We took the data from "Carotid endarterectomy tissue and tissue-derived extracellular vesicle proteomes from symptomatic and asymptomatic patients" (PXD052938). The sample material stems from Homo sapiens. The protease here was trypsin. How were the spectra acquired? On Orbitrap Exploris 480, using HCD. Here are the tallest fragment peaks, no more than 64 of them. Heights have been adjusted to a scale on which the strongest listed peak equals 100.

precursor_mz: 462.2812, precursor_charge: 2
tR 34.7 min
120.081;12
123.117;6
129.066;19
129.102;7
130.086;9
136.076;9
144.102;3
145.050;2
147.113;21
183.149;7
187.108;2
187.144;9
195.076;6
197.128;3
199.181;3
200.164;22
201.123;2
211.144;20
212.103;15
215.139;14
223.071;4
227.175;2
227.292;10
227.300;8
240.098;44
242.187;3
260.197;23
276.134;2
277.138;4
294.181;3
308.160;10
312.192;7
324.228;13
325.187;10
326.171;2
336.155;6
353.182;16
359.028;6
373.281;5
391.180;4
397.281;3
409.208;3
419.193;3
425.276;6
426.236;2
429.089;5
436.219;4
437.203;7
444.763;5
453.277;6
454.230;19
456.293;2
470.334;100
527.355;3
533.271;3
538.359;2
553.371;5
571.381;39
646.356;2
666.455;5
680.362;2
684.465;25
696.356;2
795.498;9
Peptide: EPLNPLLK (prob. 0.99)
Precursor mass error: -1.0 ppm; Matched intensity: 38%; Cleavages seen: 4 of 7; Organism: Homo sapiens; Precursor neutral mass: 922.548 Da; Stretches of unproven order: E1-N4
Peak annotations: 470.334 y4+, 260.197 y2+, 147.113 y1+, 454.230 b4+, 324.228 int. PLL, 325.187 int. PLN, 130.086 y1-NH3+, 437.203 b4-NH3+, 129.102 y1-H2O+, 312.192 a3+, 453.277 precursor-H2O++, 373.281 y3+, 436.219 b4-H2O+, 242.187 y2-H2O+, 533.271 b5-H2O+, 646.356 b6-H2O+, 426.236 a4+